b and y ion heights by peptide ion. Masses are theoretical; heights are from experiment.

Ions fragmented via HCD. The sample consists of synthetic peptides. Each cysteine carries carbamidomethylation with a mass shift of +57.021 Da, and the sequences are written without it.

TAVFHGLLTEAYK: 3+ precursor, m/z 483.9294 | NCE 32
(1178.620,35) y10
(1140.605,6) b11
(1031.552,182) y9
(940.525,11) b9
(894.493,612) y8
(839.477,21) b8
(837.472,88) y7
(726.393,66) b7
(724.388,186) y6
(674.867,343) y12^2
(652.338,10) b12^2
(639.348,369) y11^2
(613.309,39) b6
(611.304,226) y5
(589.814,333) y10^2
(556.288,11) b5
(516.280,1000) y9^2
(510.256,85) y4
(470.766,9) b9^2
(381.213,172) y3
(310.176,178) y2
(307.158,20) b6^2
(278.648,12) b5^2
(272.160,27) b3
(173.092,365) b2
(147.113,236) y1

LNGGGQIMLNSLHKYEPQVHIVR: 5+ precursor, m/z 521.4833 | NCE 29
(1140.616,87) y9
(977.553,78) y8
(917.010,109) y15^2
(860.468,228) y14^2
(848.510,346) y7
(803.447,152) y13^2
(759.931,75) y12^2
(703.389,286) y11^2
(693.051,172) y17^3
(668.346,131) b13^2
(655.356,869) y16^3
(640.341,212) b7
(634.859,210) y10^2
(623.399,173) y5
(611.676,1000) y15^3
(573.981,477) y14^3
(570.812,57) y9^2
(535.967,164) y13^3
(527.257,300) b6
(524.330,275) y4
(489.280,170) y8^2
(469.261,72) y11^3
(424.759,533) y7^2
(399.199,68) b5
(387.271,133) y3
(312.203,66) y5^2
(262.669,136) y4^2
(228.134,193) b2
(175.119,175) y1

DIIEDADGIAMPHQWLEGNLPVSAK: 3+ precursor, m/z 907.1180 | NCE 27
(1777.905,25) y16
(1575.828,205) y14
(1478.775,23) y13
(1341.716,84) y12
(1246.118,252) y23^2
(1213.658,130) y11
(1189.576,677) y22^2
(1158.552,10) b21^2
(1144.519,21) b11
(1125.055,524) y21^2
(1067.541,351) y20^2
(1032.023,377) y19^2
(1027.578,100) y10
(1013.479,83) b10
(996.462,11) b18^2
(974.509,477) y18^2
(945.998,118) y17^2
(942.441,92) b9
(914.494,160) y9
(903.430,17) b16^2
(889.456,695) y16^2
(853.938,391) y15^2
(846.888,12) b15^2
(829.357,128) b8
(788.418,886) y14^2
(785.452,141) y8
(772.336,45) b7
(739.891,260) y13^2
(728.430,29) y7
(671.362,17) y12^2
(657.309,100) b6
(614.387,51) y6
(586.272,99) b5
(501.303,378) y5
(471.245,145) b4
(342.202,411) b3
(305.182,146) y3
(229.118,1000) b2
(218.150,45) y2
(147.113,39) y1

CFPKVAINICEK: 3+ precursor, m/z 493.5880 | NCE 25
(946.503,85) y8
(930.487,27) b8
(847.434,117) y7
(776.397,87) y6
(703.360,137) b6
(663.313,356) y5
(659.863,31) y11^2
(586.329,1000) y10^2
(549.270,115) y4
(537.802,37) y9^2
(465.747,82) b8^2
(436.186,148) y3
(408.725,25) b7^2
(388.702,32) y6^2
(352.183,59) b6^2
(332.160,28) y5^2
(308.106,148) b2
(276.155,23) y2
(147.113,133) y1

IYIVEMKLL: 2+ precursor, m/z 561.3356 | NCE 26
(877.485,123) b7
(845.516,944) y7
(732.432,606) y6
(633.364,230) y5
(618.350,106) b5
(504.321,198) y4
(390.239,177) b3
(373.281,93) y3
(277.155,1000) b2
(245.186,134) y2
(132.102,516) y1

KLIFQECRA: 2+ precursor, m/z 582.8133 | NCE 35
(1036.524,432) y8
(923.440,966) y7
(919.471,9) b7
(810.356,1000) y6
(759.440,11) b6
(663.288,346) y5
(630.397,9) b5
(538.289,21) b8^2
(535.229,169) y4
(518.766,4) y8^2
(502.339,47) b4
(462.224,9) y7^2
(406.187,264) y3
(405.682,22) y6^2
(355.270,201) b3
(332.148,3) y5^2
(246.156,31) y2
(242.186,187) b2

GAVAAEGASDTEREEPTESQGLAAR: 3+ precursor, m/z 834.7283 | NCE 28
(1473.645,47) b15
(1187.559,26) y23^2
(1158.575,20) y11
(1138.025,482) y22^2
(1129.014,39) b23^2
(1102.507,670) y21^2
(1093.496,41) b22^2
(1066.988,678) y20^2
(1029.532,202) y10
(1002.467,1000) y19^2
(973.956,208) y18^2
(938.438,364) y17^2
(932.480,29) y9
(930.416,19) b11
(894.922,111) y16^2
(837.408,116) y15^2
(831.432,35) y8
(786.884,23) y14^2
(737.326,19) b15^2
(722.363,70) y13^2
(714.342,17) b9
(702.389,88) y7
(672.805,21) b14^2
(627.310,30) b8
(615.357,23) y6
(556.273,32) b7
(515.270,159) y10^2
(499.251,90) b6
(487.299,48) y5
(370.208,169) b5
(317.193,28) y3
(299.171,240) b4
(228.134,354) b3
(175.119,39) y1
(129.066,21) b2